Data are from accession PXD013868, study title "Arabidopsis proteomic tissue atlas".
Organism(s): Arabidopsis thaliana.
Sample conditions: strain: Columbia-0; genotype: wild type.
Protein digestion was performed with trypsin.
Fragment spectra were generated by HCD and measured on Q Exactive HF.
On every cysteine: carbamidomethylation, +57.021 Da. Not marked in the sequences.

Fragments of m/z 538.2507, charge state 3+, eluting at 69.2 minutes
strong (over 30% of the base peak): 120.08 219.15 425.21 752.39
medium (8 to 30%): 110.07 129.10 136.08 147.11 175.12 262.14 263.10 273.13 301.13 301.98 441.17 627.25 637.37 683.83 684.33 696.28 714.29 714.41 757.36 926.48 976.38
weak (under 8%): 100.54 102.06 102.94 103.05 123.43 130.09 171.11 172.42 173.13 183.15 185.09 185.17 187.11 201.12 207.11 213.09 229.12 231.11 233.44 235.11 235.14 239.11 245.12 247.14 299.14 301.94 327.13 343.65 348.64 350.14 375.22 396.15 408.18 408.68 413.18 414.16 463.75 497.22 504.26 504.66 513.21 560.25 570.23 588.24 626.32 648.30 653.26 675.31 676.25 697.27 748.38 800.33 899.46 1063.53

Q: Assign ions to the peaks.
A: 175.12: y1; 425.21: y3; 637.37: y5; 752.39: y6; 899.46: y7; 301.13: b2; 513.21: b4; 627.25: b5; 714.29: b6; 976.38: b8; 245.12: y2-NH3; 408.18: y3-NH3; 648.30: y11-NH3 2+; 696.28: b6-H2O; 348.64: b6-H2O 2+; 273.13: a2; 185.09: int(PD-CO); 207.11: int(SF-CO); 213.09: int(PD); 235.11: int(SF); 263.10: int(FD); 327.13: int(PDN); 414.16: int(PDNS); 676.25: int(PDNSFD); 110.07: imm H; 120.08: imm F; 136.08: imm Y

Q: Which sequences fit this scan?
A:
1. HYPDNSFDVIYSR - 99%
Likely co-fragmented peptide: VFDSTHPDPLELDK/3 at m/z 538.27, with 147.11: y1; 247.14: b2; 262.14: y2; 375.22: y3; 504.26: y4; 714.41: y6; 926.48: y8